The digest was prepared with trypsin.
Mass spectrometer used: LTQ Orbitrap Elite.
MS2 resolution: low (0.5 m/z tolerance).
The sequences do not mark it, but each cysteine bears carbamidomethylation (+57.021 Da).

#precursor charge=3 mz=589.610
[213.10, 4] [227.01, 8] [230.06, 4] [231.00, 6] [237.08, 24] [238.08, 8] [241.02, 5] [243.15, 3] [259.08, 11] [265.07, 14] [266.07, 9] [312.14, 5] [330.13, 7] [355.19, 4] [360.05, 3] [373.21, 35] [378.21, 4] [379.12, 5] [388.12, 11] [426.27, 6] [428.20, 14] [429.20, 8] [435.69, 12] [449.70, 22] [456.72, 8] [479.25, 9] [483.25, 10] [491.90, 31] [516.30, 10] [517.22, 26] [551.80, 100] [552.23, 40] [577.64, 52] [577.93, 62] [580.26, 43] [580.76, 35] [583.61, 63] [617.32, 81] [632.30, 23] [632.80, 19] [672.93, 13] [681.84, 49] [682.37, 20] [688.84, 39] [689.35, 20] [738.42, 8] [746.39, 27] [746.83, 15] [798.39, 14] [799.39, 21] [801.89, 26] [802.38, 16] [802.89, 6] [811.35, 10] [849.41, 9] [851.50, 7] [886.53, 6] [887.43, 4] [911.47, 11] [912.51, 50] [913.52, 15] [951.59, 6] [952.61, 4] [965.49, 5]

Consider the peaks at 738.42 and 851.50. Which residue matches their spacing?
Gap of 113.08 observed, consistent with residue mass 113.08 for leucine or isoleucine (L/I).

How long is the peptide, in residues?
It has 15 residues.

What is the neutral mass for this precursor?
From (m/z − 1.00728) × 3 we get 1765.808 Da.

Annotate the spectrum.
259.08: b2-NH3 or y2-NH3, 312.14: y5^2, 355.19: y3-H2O, 373.21: y3, 388.12: b3-NH3, 426.27: y7^2, 428.20: b11^3, 449.70: b8-H2O^2, 516.30: b4-H2O, 517.22: b4-NH3, 551.80: y10^2, 583.61: prec-H2O^3, 617.32: y11^2, 632.30: b11-H2O^2, 672.93: y12-H2O^2, 681.84: y12^2, 688.84: b12-H2O^2, 738.42: y6, 746.39: y13^2 or b13^2, 801.89: b14-H2O^2, 851.50: y7

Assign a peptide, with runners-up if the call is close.
1. QFEEMGGHIDHIPEK	0.99